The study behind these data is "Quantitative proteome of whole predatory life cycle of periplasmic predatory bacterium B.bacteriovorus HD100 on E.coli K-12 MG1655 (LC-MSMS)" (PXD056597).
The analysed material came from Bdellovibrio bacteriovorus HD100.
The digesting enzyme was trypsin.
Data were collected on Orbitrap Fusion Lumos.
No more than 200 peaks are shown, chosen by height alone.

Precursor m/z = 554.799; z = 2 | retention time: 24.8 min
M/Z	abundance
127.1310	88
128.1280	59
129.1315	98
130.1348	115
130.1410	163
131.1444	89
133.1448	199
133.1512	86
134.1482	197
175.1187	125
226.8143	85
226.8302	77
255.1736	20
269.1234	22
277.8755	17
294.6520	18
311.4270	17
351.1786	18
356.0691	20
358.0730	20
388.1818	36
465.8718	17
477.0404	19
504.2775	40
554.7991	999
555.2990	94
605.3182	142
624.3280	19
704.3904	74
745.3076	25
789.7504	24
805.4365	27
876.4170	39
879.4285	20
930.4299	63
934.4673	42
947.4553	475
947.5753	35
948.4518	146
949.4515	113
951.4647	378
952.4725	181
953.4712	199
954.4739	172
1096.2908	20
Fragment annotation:
mz,ion
127.1310,reporter
128.1280,reporter
129.1315,reporter
130.1348,reporter
130.1410,reporter
131.1444,reporter
133.1448,reporter
133.1512,reporter
134.1482,reporter
175.1187,y1
388.1818,y3-NH3
504.2775,y4
554.7991,precursor++
555.2990,precursor++ M+1
605.3182,b3
704.3904,b4
805.4365,b5
Candidate sequences:
- [TMTpro]-NGEVTER (probable)
Calculated monoisotopic mass: 1107.5845 Da; Intensity explained: 53%; Cleavages seen: 4 of 6; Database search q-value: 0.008; From protein: Lysyl-tRNA synthetase (Bd0702, Q6MPY6); Taxon: Bdellovibrio bacteriovorus; Observed mass: 1107.583 Da